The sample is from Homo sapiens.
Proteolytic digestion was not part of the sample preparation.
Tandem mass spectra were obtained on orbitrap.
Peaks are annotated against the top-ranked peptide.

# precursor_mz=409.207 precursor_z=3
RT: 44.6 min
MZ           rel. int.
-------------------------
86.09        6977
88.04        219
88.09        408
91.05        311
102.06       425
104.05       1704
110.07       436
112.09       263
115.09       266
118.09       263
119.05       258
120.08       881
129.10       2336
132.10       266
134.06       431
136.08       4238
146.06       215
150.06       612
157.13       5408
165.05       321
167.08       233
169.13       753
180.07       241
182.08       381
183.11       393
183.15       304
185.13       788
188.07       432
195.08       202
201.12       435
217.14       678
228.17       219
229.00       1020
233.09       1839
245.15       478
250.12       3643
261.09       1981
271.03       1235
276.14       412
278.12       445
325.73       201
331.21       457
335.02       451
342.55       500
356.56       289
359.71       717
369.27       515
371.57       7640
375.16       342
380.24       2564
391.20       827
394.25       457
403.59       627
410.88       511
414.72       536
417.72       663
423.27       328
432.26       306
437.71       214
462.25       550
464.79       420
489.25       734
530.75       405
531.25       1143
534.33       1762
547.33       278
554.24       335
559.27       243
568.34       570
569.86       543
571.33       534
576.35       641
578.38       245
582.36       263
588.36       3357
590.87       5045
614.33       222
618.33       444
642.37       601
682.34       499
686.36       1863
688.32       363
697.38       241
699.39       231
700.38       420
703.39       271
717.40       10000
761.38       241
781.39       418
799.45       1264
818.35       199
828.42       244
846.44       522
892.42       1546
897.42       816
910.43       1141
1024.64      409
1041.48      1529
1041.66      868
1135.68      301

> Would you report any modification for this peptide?
Yes, report oxidation on M7.

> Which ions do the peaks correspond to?
717.40 → y(6)-CH4SO
86.09 → immonium L/I
157.13 → a(2)
261.09 → y(2)-H2O
104.05 → immonium M
892.42 → y(7)-H2O
1041.48 → y(8)
910.43 → y(7)
391.20 → y(6)(2+)
185.13 → b(2)
150.06 → y(1)
846.44 → y(7)-CH4SO
682.34 → y(5)
618.33 → y(5)-CH4SO
102.06 → immonium E
781.39 → y(6)
554.24 → y(4)

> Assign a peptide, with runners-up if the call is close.
1) ALMEVKM[Oxidation]KEM - very high, 99%

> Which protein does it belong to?
THAP domain-containing protein 11 (THAP11, Q96EK4), residues 269 to 278.

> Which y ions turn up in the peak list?
y1, y4, y5, y6, y7 and y8.